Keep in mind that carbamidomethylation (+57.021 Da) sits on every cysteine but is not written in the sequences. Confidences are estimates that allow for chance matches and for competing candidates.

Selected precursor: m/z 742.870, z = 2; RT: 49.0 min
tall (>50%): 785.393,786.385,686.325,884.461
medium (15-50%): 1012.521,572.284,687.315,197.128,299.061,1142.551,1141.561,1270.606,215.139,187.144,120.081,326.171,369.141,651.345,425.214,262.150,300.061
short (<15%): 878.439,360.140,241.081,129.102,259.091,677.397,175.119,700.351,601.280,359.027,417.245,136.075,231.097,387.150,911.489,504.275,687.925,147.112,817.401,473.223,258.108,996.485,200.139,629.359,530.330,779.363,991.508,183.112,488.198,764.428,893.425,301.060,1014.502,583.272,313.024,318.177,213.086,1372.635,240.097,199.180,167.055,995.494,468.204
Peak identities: 120.081 immonium F, 136.075 immonium Y, 175.119 y1, 187.144 a2, 197.128 b2-H2O, 213.086 internal-TE-H2O, 215.139 b2, 231.097 internal-TE, 240.097 internal-EQ-H2O, 241.081 internal-EE-H2O, 258.108 internal-EQ, 259.091 internal-EE, 262.150 y2, 326.171 b3-H2O, 360.140 internal-TEE, 369.141 internal-EEQ-H2O, 387.150 internal-EEQ, 425.214 y3, 473.223 b4, 488.198 internal-TEEQ, 572.284 y4, 583.272 b5-H2O, 601.280 b5, 686.325 y5, 700.351 b6, 785.393 y6, 884.461 y7, 995.494 y8-NH3, 1012.521 y8, 1141.561 y9, 1270.606 y10
Candidate sequences:
1) LTEEQVVNFYSR (99%)
Chemical formula: C66H101N17O22 | Intensity explained: 61% | Order not shown by the fragments: L1-T2

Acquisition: Sample species: Homo sapiens. Fragmentation = HCD.